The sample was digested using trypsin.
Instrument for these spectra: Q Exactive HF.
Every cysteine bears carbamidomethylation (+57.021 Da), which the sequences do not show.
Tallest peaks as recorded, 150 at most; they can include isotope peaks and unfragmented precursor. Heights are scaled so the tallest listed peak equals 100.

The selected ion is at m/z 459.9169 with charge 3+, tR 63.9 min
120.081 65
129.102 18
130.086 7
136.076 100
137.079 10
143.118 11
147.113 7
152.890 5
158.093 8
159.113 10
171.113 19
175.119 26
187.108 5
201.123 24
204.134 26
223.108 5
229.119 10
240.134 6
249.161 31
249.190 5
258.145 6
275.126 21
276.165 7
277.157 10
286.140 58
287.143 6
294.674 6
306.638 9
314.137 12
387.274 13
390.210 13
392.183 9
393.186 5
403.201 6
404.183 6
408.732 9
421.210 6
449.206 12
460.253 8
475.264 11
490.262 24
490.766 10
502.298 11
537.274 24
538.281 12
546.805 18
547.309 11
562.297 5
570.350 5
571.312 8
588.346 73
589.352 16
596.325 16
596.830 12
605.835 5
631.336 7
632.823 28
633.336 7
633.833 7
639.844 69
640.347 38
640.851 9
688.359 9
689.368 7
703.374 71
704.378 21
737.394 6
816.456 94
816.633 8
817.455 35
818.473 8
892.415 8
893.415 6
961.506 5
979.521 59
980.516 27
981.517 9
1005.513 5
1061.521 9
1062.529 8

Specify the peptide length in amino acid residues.
The peptide has 12 residues.

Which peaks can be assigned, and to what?
147.113 y1, 204.134 y2, 475.264 y4, 588.346 y5, 294.674 y5++, 703.374 y6, 816.456 y7, 408.732 y7++, 979.521 y8, 490.262 y8++, 546.805 y9++, 171.113 b2, 286.140 b3, 129.102 y1-H2O, 130.086 y1-NH3, 187.108 y2-NH3, 961.506 y8-H2O, 143.118 a2, 258.145 a3, 689.368 p++, 201.123 internal DL-CO, 229.119 internal DL, 249.161 internal LY-CO, 277.157 internal LY, 392.183 internal DLY, 449.206 internal GDLY, 136.076 imm(Y), 137.079 imm(Y) isotope, 287.143 b3 isotope, 393.186 internal DLY isotope, 490.766 y8++ isotope, 547.309 y9++ isotope, 589.352 y5 isotope, 704.378 y6 isotope, 817.455 y7 isotope, 980.516 y8 isotope, 981.517 y8 2nd isotope

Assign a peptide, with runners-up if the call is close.
  IGDLYIDLRDGK (99%)

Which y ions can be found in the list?
y1, y2, y4, y5, y6, y7, y8 and y9.